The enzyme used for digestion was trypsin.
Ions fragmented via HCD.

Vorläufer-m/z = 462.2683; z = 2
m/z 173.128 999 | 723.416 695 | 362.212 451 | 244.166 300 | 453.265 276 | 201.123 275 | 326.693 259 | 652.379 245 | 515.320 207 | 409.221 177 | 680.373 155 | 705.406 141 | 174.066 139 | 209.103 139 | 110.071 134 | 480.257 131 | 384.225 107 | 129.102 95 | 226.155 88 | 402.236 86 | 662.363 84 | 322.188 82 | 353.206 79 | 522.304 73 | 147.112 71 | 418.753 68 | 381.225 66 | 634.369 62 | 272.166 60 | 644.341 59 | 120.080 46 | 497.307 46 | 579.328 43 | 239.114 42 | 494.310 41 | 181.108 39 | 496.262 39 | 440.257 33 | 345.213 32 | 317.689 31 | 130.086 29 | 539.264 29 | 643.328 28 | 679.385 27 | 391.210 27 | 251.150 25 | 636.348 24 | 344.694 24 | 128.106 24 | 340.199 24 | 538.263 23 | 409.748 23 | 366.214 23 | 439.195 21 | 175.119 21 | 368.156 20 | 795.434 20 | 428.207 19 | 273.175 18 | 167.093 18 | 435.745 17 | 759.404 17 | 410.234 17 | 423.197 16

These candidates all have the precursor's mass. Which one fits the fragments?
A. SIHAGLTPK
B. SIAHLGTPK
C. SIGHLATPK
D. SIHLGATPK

B, i.e. SIAHLGTPK. A count of matched b and y ions gives 11 for A, 15 for B, 9 for C and 9 for D.

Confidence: 99%
Ion assignments: H immonium (110.07), y1-H2O+ (129.10), y1-NH3+ (130.09), y1+ (147.11), a2+ (173.13), AH-CO internal (181.11), b2+ (201.12), AH internal (209.10), y2-H2O+ (226.16), y2+ (244.17), HL internal (251.15), y6-H2O++ (317.69), IAH internal (322.19), y6++ (326.69), y3+ (345.21), y7-H2O++ (353.21), y7++ (362.21), a4+ (381.23), y4-H2O+ (384.23), b4-H2O+ (391.21), y4+ (402.24), b4+ (409.22), y8-H2O++ (409.75), y8++ (418.75), prec-H2O++ (453.27), a5+ (494.31), y5-H2O+ (497.31), y5+ (515.32), b5+ (522.30), b6+ (579.33), y6-H2O+ (634.37), y6+ (652.38), b7-H2O+ (662.36), b7+ (680.37), y7-H2O+ (705.41), y7+ (723.42)